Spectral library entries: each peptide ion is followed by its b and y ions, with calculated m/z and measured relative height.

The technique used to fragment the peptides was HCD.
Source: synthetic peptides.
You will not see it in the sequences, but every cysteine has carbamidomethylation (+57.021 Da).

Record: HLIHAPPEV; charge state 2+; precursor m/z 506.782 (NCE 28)
895.478  10 = b8
875.499  5 = y8
762.414  8 = y7
669.383  6 = b6
649.330  2 = y6
572.330  63 = b5
512.271  8 = y5
501.293  11 = b4
448.243  44 = b8++
441.234  100 = y4
383.722  7 = b7++
364.234  10 = b3
344.182  29 = y3
335.195  39 = b6++
286.669  9 = b5++
251.150  22 = b2
247.129  1 = y2
118.086  11 = y1

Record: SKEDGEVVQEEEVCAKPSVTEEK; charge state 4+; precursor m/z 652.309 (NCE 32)
1505.715  1 = y13
1376.673  2 = y12
1359.591  2 = b12
1247.630  4 = y11
1230.558  2 = b22++
1230.548  2 = b11
1148.562  15 = y10
1131.526  1 = y20++
1101.515  3 = b20++
1101.506  3 = b10
988.531  10 = y9
972.463  6 = b9
931.446  7 = y16++
917.494  11 = y8
881.912  27 = y15++
844.405  24 = b8
817.883  49 = y14++
789.399  58 = y7
753.361  34 = y13++
745.336  100 = b7
692.346  5 = y6
688.840  20 = y12++
646.268  50 = b6
624.319  24 = y11++
621.300  1 = y16+++
615.778  1 = b11++
605.314  3 = y5
588.277  4 = y15+++
574.784  25 = y10++
551.257  2 = b10++
517.225  4 = b5
506.246  12 = y4
494.769  2 = y9++
486.735  1 = b9++
460.204  9 = b4
459.251  4 = y8++
422.706  4 = b8++
416.548  1 = y11+++
405.198  3 = y3
395.203  5 = y7++
373.172  7 = b7++
345.177  5 = b3
323.638  3 = b6++
276.155  14 = y2
259.116  1 = b5++
216.134  6 = b2
173.092  1 = b3++
147.113  8 = y1

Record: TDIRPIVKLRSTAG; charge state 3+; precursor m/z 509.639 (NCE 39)
1041.641  23 = y10
944.589  4 = y9
923.567  2 = b8
831.505  24 = y8
795.472  15 = b7
732.436  97 = y7
726.438  2 = b13++
713.430  53 = y13++
696.404  48 = b6
690.920  4 = b12++
655.917  80 = y12++
640.396  6 = b11++
604.341  100 = y6
599.375  13 = y11++
596.880  4 = b10++
583.320  5 = b5
521.324  9 = y10++
491.257  27 = y5
486.267  27 = b4
416.256  2 = y8++
366.722  10 = y7++
348.706  3 = b6++
330.166  3 = b3
292.164  18 = b5++
243.637  11 = b4++
217.082  23 = b2
147.076  11 = y2

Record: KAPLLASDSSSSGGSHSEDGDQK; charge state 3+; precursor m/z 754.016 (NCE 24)
1066.472  20 = y22++
1057.467  23 = b22++
1030.954  94 = y21++
993.438  100 = b21++
925.885  44 = y19++
907.414  20 = b19++
869.343  61 = y18++
833.825  24 = y17++
790.309  13 = y16++
778.321  14 = y7
741.863  19 = b16++
732.795  17 = y15++
689.279  13 = y14++
558.731  14 = y11++
275.171  49 = y2
200.139  28 = b2
147.113  12 = y1

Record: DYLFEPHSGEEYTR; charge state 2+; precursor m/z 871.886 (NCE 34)
1464.675  2 = y12
1351.591  12 = y11
1204.523  15 = y10
1075.480  100 = y9
978.428  13 = y8
841.369  38 = y7
754.337  16 = y6
732.841  4 = y12++
697.315  2 = y5
676.299  5 = y11++
568.273  7 = y4
539.250  6 = b4
538.244  40 = y9++
495.222  3 = b8++
489.717  26 = y8++
439.230  6 = y3
392.182  54 = b3
279.098  81 = b2
276.167  3 = y2
175.119  17 = y1

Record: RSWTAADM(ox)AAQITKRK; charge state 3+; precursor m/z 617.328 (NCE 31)
1205.537  14 = b11
1077.478  28 = b10
1006.441  23 = b9
915.573  16 = y8
844.536  56 = y7
788.369  100 = b7
773.499  87 = y6
673.342  33 = b6
645.441  67 = y5
602.305  49 = b5
532.357  62 = y4
531.808  34 = y9++
531.267  11 = b4
503.724  34 = b9++
468.206  73 = b8++
458.290  19 = y8++
422.772  27 = y7++
394.688  21 = b7++
387.253  12 = y6++
303.214  15 = y2
147.113  48 = y1

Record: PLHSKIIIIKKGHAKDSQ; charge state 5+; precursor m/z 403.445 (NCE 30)
902.582  10 = b8
870.443  16 = y8
789.498  45 = b7
742.348  27 = y7
676.414  62 = b6
669.399  18 = y12++
612.857  38 = y11++
563.330  60 = b5
556.315  48 = y10++
548.267  29 = y5
499.773  87 = y9++
484.296  15 = y13+++
451.795  49 = b8++
435.725  37 = y8++
395.253  100 = b7++
371.212  10 = y10+++
348.203  63 = b3
338.711  62 = b6++
282.169  41 = b5++
211.144  31 = b2
174.605  25 = b3++
147.076  96 = y1

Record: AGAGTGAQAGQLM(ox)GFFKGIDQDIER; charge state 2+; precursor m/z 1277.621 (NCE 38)
1424.717  25 = y12
1220.627  18 = y10
1073.559  36 = y9
945.464  84 = y8
890.446  10 = b19++
888.442  15 = y7
775.358  27 = y6
685.326  11 = b9
660.331  100 = y5
532.273  12 = y4
486.231  13 = b7
417.246  82 = y3
415.194  15 = b6
358.172  20 = b5
304.162  24 = y2
257.124  33 = b4
200.103  23 = b3
175.119  90 = y1
129.066  12 = b2

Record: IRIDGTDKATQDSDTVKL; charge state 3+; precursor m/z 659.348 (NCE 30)
1199.638  3 = b11
1077.542  13 = y10
1071.579  5 = b10
1006.505  20 = y9
970.532  9 = b9
922.971  7 = b17++
905.457  9 = y8
899.495  17 = b8
858.924  45 = b16++
853.926  4 = y16++
809.389  39 = b15++
777.399  17 = y7
771.400  50 = b7
758.866  56 = b14++
739.870  5 = y14++
701.352  7 = b13++
662.372  11 = y6
657.836  34 = b12++
656.373  15 = b6
603.322  7 = y11++
600.323  11 = b11++
575.340  2 = y5
555.325  6 = b5
536.293  17 = b10++
503.756  4 = y9++
498.303  27 = b4
485.769  31 = b9++
460.313  12 = y4
450.251  7 = b8++
383.277  4 = b3
359.265  6 = y3
270.192  11 = b2
260.197  100 = y2
132.102  14 = y1

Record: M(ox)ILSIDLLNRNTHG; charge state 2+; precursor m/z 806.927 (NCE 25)
1400.757  39 = b12
1352.728  58 = y12
1239.644  98 = y11
1152.612  25 = y10
1039.528  78 = y9
924.501  51 = y8
811.417  30 = y7
769.411  100 = b13++
698.333  50 = y6
689.354  30 = b6
676.868  73 = y12++
620.326  30 = y11++
584.290  19 = y5
461.243  14 = b4
374.211  85 = b3
261.127  82 = b2
213.098  68 = y2